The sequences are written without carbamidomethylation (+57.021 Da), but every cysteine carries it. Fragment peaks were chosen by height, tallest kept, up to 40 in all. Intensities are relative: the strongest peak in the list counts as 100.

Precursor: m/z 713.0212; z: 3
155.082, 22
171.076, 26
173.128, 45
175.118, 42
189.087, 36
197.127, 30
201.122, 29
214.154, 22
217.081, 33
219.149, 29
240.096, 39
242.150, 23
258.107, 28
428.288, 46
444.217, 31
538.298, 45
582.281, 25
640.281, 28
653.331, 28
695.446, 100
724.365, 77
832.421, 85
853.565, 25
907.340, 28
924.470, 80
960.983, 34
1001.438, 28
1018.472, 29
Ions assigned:
175.118	y(1)+
538.298	y(4)+
653.331	y(5)+
724.365	y(6)+
924.470	y(8)+
832.421	y(15)++
960.983	y(18)++
217.081	b(2)+
189.087	a(2)+
173.128	int SI-CO
197.127	int PV
201.122	int SI
Proposed peptide: TDGSISGDRQPVTVADYISR (highly likely)
Theoretical neutral mass: 2136.0447 Da | Matched intensity: 52% | Observed mass: 2136.042 Da | Stretches of unproven order: T1-D2, G3-I5, S6-V12, T13-V14, Y17-S19

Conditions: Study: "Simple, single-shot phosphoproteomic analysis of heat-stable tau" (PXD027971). The study's record names Macaca mulatta and Rattus norvegicus. Conditions of this sample: material: dorsolateral prefrontal cortex; time: 19.5 years of age; age group: aged, low tau phosphorylation; extract: heat-stable fraction, total lysate (unenriched). Proteins were digested with trypsin. The instrument in this experiment was Q Exactive.